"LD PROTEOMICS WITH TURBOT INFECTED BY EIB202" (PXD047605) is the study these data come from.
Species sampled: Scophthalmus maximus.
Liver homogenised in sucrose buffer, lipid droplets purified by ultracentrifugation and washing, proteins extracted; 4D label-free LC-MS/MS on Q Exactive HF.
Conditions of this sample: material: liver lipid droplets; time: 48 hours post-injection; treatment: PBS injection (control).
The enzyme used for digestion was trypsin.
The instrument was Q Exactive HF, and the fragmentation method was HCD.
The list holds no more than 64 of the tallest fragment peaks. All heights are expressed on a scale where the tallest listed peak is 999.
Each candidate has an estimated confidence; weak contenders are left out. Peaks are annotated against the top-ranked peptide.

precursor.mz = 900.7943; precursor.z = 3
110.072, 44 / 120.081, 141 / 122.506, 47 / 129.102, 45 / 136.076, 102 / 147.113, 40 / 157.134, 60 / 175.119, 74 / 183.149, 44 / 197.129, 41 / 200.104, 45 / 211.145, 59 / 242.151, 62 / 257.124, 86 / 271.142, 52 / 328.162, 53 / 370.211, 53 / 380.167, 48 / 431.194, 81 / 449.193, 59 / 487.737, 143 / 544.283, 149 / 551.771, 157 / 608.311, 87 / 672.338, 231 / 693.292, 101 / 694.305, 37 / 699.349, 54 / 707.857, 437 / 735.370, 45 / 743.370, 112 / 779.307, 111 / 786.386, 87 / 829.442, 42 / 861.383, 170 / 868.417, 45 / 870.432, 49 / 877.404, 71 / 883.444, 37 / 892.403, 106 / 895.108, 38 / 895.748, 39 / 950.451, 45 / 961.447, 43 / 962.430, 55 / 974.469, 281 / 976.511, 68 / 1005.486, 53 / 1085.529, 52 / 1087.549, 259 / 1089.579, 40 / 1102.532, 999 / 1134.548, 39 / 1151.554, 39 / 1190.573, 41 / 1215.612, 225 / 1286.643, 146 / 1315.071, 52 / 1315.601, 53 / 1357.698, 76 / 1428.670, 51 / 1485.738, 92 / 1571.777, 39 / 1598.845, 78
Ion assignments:
175.119,y1
449.193,y3
779.307,y6
892.403,y7
1005.486,y8
1102.532,y9
551.771,y9 2+
1286.643,y11
1357.698,y12
380.167,b3
693.292,b6
861.383,b8
431.194,b8 2+
974.469,b9
487.737,b9 2+
1087.549,b10
544.283,b10 2+
1215.612,b11
608.311,b11 2+
672.338,b12 2+
707.857,b13 2+
1485.738,b14
743.370,b14 2+
1598.845,b15
699.349,b13-NH3 2+
895.108,precursor-NH3 3+
183.149,int. LP-CO
200.104,int. QA
211.145,int. LP
242.151,int. LQ
257.124,int. QQ
271.142,int. QAA
328.162,int. QQA
370.211,int. LQQ
110.072,H immonium
First choice: [Carbamidomethyl]-HNAPDTPALLQQAALPLLTNDNC[Carbamidomethyl]R, 40%; else H[Carbamidomethyl]NAPDTPALLQQAALPLLTNDNC[Carbamidomethyl]R, 30%; else other, 30%
Observed mass: 2699.361 Da